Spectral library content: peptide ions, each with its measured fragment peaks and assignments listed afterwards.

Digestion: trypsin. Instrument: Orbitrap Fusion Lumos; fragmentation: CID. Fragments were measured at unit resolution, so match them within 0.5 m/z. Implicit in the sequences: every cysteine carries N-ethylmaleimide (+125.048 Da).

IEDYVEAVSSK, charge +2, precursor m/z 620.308
215.14 8 a2
234.08 2 y2
243.09 20 b2
279.01 1
303.21 2
321.10 29 y3
358.08 12 b3
376.18 2
377.99 2
392.19 1
392.90 1
408.21 2
420.13 9 y4
428.99 1
439.04 1
446.22 1
474.90 1
489.07 3
490.08 1
491.04 15 y5
491.98 1 y5 13C
492.95 6 a4
507.04 10
520.05 2
521.03 8 b4
535.15 1
541.05 6
563.61 1
569.40 2
573.97 2
575.07 2
575.98 1
584.20 2
590.08 1
592.07 5 a5
598.71 1
602.11 24 b5-H2O or y6-H2O
603.04 9
603.76 1
606.03 1
611.21 8 parent-H2O^2
627.14 1
675.07 1
719.20 28 y7
720.31 2 y7 13C
749.21 7 b6
792.14 2
806.05 4
813.36 2
814.09 2
820.21 7 b7
882.27 17 y8
891.16 2
901.00 2
919.37 25 b8
979.12 2
988.32 2 b9-H2O
997.40 100 y9
998.61 4
1006.13 3 b9
1039.36 2
1108.40 2
1126.31 10 y10
1136.25 1
Conf.: 99%

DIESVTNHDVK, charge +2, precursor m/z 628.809
201.19 16 a2
228.45 5
229.17 11 b2 or y2-NH3
246.17 36 y2
310.35 5
357.97 9 b3
361.09 11 y3
417.03 3 a4
425.10 3
426.43 5
427.18 11 b4-H2O
445.17 8 b4
449.99 8
480.79 4
498.09 12 y4
499.09 3 y4 13C
505.68 26 y9-H2O^2
511.46 4
514.56 26 y9^2
519.20 4
526.14 15 b5-H2O
528.54 6
534.74 4
544.16 4 b5
571.15 19 y10^2
576.26 3
606.10 23
606.97 4
610.64 12
611.26 6
612.06 16 y5
619.77 46 parent-H2O^2
645.00 3 b6
696.22 5 y6-NH3
713.12 63 y6
715.21 3
718.03 3
740.36 3
753.33 4
764.96 5
782.89 5
812.00 15
812.84 9
868.79 3
870.21 8
881.50 3
882.17 4
896.23 9 b8
899.30 49 y8
900.40 6 y8 13C
914.45 4
947.34 3
985.41 6
993.20 3 b9-H2O
1010.03 3
1011.31 100 b9
1028.41 26 y9
1029.46 3 y9 13C
1055.97 3
1056.66 8
1070.35 4
1093.00 6
1110.39 30 b10
1128.42 5
Conf.: 99%